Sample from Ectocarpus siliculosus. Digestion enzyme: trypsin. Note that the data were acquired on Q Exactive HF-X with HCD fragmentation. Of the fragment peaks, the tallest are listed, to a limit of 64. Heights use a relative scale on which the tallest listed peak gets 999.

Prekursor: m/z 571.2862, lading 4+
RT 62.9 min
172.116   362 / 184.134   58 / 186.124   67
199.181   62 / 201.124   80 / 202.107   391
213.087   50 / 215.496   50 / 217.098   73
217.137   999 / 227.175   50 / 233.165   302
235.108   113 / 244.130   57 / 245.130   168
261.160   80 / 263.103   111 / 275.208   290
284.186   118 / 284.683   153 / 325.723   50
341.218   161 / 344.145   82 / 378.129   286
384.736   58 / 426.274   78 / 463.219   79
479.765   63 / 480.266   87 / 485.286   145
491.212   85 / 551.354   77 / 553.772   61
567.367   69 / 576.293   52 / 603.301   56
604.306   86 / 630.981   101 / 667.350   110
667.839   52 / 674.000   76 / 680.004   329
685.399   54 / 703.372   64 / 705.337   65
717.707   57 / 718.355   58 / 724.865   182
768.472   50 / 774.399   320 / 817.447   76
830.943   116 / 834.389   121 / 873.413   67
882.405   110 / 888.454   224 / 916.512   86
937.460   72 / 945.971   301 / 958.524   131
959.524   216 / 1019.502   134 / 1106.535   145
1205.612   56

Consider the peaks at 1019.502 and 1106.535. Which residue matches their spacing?
Observed 87.033, residue mass 87.032, matched to serine (S).

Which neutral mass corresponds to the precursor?
The m/z less the proton mass (1.00728), all multiplied by 4, is 2281.116 Da.

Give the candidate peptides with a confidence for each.
MLFDDIVDKVSGKEEEGDKK, probability 0.99

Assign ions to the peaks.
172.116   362 unassigned / 184.134   58 unassigned / 186.124   67 int. GK
199.181   62 unassigned / 201.124   80 unassigned / 202.107   391 unassigned
213.087   50 unassigned / 215.496   50 unassigned / 217.098   73 unassigned
217.137   999 a2 / 227.175   50 unassigned / 233.165   302 int. LF-CO
235.108   113 int. FD-CO / 244.130   57 int. DK / 245.130   168 b2
261.160   80 int. LF / 263.103   111 int. FD / 275.208   290 y2
284.186   118 unassigned / 284.683   153 unassigned / 325.723   50 unassigned
341.218   161 unassigned / 344.145   82 int. DDI / 378.129   286 int. FDD
384.736   58 unassigned / 426.274   78 unassigned / 463.219   79 unassigned
479.765   63 unassigned / 480.266   87 unassigned / 485.286   145 unassigned
491.212   85 int. LFDD / 551.354   77 unassigned / 553.772   61 y10^2+
567.367   69 unassigned / 576.293   52 y5 / 603.301   56 y11^2+
604.306   86 unassigned / 630.981   101 y17^3+ / 667.350   110 y12^2+
667.839   52 unassigned / 674.000   76 unassigned / 680.004   329 y18^3+
685.399   54 unassigned / 703.372   64 unassigned / 705.337   65 y6
717.707   57 y19^3+ / 718.355   58 unassigned / 724.865   182 b13^2+
768.472   50 unassigned / 774.399   320 y14^2+ / 817.447   76 unassigned
830.943   116 y15^2+ / 834.389   121 y7 / 873.413   67 unassigned
882.405   110 unassigned / 888.454   224 y16^2+ / 916.512   86 unassigned
937.460   72 y17-NH3^2+ / 945.971   301 y17^2+ / 958.524   131 unassigned
959.524   216 unassigned / 1019.502   134 y9 / 1106.535   145 y10
1205.612   56 y11

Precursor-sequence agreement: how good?
The computed m/z is 571.2860; the error is therefore +0.4 ppm.

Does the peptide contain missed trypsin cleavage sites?
3 (after K9, K13 and K19).

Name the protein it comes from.
Peptidyl-prolyl cis-trans isomerase (Esi_0014_0067, D8LEV0), residues 165 to 184.

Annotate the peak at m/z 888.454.
Ion: y16^2+. m/z: 888.454. Corresponds to the last 16 residues (DIVDKVSGKEEEGDKK), charge 2+.